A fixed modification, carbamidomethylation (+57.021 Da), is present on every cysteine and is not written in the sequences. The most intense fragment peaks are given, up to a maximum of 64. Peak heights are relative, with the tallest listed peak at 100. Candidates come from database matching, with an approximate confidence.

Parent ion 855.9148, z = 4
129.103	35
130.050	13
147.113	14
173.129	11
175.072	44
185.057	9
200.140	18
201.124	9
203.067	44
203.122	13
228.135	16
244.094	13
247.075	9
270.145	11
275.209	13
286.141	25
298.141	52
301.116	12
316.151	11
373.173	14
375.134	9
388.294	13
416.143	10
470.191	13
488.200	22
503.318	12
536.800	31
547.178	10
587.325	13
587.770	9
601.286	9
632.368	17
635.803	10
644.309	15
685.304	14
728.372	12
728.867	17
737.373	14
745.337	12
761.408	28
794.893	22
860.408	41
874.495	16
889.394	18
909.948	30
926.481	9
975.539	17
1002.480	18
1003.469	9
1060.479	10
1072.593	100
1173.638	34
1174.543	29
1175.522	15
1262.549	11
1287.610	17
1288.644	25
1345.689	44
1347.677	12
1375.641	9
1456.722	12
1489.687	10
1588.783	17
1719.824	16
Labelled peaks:
| m/z | ion |
|---|---|
| 147.113 | y1 |
| 275.209 | y2 |
| 388.294 | y3 |
| 503.318 | y4 |
| 632.368 | y5 |
| 761.408 | y6 |
| 874.495 | y7 |
| 975.539 | y8 |
| 1072.593 | y9 |
| 536.800 | y9^2 |
| 1173.638 | y10 |
| 587.325 | y10^2 |
| 1345.689 | y12 |
| 737.373 | y13^2 |
| 1588.783 | y14 |
| 794.893 | y14^2 |
| 1719.824 | y15 |
| 860.408 | y15^2 |
| 909.948 | y16^2 |
| 203.067 | b2 |
| 316.151 | b3 |
| 373.173 | b4 |
| 488.200 | b5 |
| 601.286 | b6 |
| 1060.479 | b10 |
| 1175.522 | b11 |
| 1262.549 | b12 |
| 1375.641 | b13 |
| 1489.687 | b14 |
| 745.337 | b14^2 |
| 129.103 | y1-H2O |
| 1456.722 | y13-NH3 |
| 728.372 | y13-H2O^2 |
| 728.867 | y13-NH3^2 |
| 185.057 | b2-H2O |
| 298.141 | b3-H2O |
| 470.191 | b5-H2O |
| 175.072 | a2 |
| 173.129 | int SL-CO |
| 200.140 | int LN-CO |
| 201.124 | int SL |
| 228.135 | int LN |
| 244.094 | int DQ |
| 247.075 | int MD |
| 286.141 | int LGD |
| 301.116 | int DQG |
| 375.134 | int MDQ |
| 416.143 | int DQGD |
| 685.304 | int PTLEED |
Suggested sequence: DSLGDIDSEKDSLNIVMDQGDTPTLEEDLKK
Match confidence: almost certain
Monoisotopic mass: 3419.6138 Da
Precursor error: +4.8 ppm
Share of listed intensity explained: 82%
Cleavages seen: 25 of 30
Protein match: Triacylglycerol hydrolase DDHD2 (DDHD2, O94830)
Residues: 366-396
Protein's organism: Homo sapiens
Neutral mass: 3419.630 Da
Stretches of unproven order: D1-S2, D7-K10, G20-D21

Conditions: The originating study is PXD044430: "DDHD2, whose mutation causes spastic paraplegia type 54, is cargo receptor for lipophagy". Sample organism: Homo sapiens. The study sought to define the protein interaction partners of DDHD2, whose mutation causes spastic paraplegia type 54. FLAG-tagged DDHD2 was transiently expressed in 293T cells treated with oleic acid, immunoprecipitated with anti-FLAG beads, and the co-purified proteins were identified by mass spectrometry. 293T cells transfected with FLAG-DDHD2, treated 24 h with oleic acid, lysed in NP-40; anti-FLAG immunoprecipitation, FLAG peptide elution; LC-MS/MS on Orbitrap Fusion Lumos. Conditions of this sample: strain: 293T; material: cell lysate; genotype: FLAG-DDHD2 overexpression; treatment: oleic acid; extract: anti-FLAG immunoprecipitation. Peptides were produced with trypsin as the protease. Instrument: Orbitrap Fusion Lumos (fragmentation by HCD).